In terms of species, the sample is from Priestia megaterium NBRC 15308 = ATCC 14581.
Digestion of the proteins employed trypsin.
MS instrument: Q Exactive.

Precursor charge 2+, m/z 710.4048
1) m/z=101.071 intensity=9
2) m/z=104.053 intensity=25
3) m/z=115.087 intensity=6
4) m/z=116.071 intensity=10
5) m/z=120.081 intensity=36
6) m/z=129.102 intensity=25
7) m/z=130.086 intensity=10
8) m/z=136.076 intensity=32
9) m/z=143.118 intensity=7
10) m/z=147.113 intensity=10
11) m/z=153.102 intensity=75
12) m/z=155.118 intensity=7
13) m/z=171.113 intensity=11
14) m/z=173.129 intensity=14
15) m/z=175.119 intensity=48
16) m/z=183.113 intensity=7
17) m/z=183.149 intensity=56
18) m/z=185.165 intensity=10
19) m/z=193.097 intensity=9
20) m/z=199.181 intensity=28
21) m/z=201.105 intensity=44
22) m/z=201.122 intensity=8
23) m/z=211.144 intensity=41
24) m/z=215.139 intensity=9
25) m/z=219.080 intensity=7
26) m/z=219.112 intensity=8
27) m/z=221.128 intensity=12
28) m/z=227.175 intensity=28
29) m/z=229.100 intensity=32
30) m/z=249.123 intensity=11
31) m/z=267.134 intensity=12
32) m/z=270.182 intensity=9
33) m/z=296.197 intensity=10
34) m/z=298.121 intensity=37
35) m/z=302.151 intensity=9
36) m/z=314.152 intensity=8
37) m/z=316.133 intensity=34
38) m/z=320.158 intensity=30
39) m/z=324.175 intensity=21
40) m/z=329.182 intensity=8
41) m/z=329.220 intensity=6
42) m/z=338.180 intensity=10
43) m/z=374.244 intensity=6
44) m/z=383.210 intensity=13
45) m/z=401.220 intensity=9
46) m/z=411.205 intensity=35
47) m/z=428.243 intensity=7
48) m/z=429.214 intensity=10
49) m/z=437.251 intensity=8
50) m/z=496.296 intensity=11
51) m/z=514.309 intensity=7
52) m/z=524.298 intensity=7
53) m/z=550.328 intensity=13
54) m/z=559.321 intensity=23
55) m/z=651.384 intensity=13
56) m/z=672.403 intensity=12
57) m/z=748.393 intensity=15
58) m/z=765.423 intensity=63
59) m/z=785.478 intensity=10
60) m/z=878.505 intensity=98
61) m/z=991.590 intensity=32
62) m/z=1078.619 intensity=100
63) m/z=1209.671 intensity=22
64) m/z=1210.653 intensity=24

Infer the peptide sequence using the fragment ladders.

In neutral form, the 2+ precursor at m/z 710.4048 has a mass of 1418.795 Da.

y series read C-terminus first; origin at water plus a proton (19.018):
y1 175.119: +156.101 = R
y2 338.180: +163.061 = Y
y3 437.251: +99.071 = V
y4 550.328: +113.077 = L/I
y5 651.384: +101.056 = T
y6 765.423: +114.039 = N
y7 878.505: +113.082 = L/I
y8 991.590: +113.085 = L/I
y9 1078.619: +87.029 = S
y10 1209.671: +131.052 = M
Delta (MH+ - last y): 210.13 = a gap, perhaps L/I + P

b series | from N-terminus | start H+ (1.007):
b2 211.144: +210.137 = a gap, perhaps L/I + P
b4 429.214: +218.070 = a gap, perhaps A + M(+15.99), or M + S

Combined: <gap 210.137>MSLLNTLVYR. These steps give only the mass of each gap. Leu and Ile weigh the same, so both are written L.

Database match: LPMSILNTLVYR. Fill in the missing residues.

LP accounts for the 210.137 gap (calc. 210.137).
Whole peptide: calculated 1418.796 Da, measured 1418.795.

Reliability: 0.99
Interpreted peaks:
- 104.053: Imm-M
- 136.076: Imm-Y
- 173.129: int SI-28
- 175.119: y1
- 183.113: int SI-18
- 183.149: a2
- 199.181: int IL-28
- 201.105: int PM-28
- 201.122: int SI
- 211.144: b2
- 215.139: int TL
- 219.080: int MS
- 227.175: int IL
- 229.100: int PM
- 298.121: int PMS-18
- 316.133: int PMS
- 324.175: b3-18
- 329.182: int LNT
- 338.180: y2
- 383.210: y6^2+
- 401.220: a4
- 411.205: b4-18
- 429.214: b4
- 437.251: y3
- 496.296: y8^2+
- 550.328: y4
- 651.384: y5
- 748.393: y6-17
- 765.423: y6
- 878.505: y7
- 991.590: y8
- 1078.619: y9
- 1209.671: y10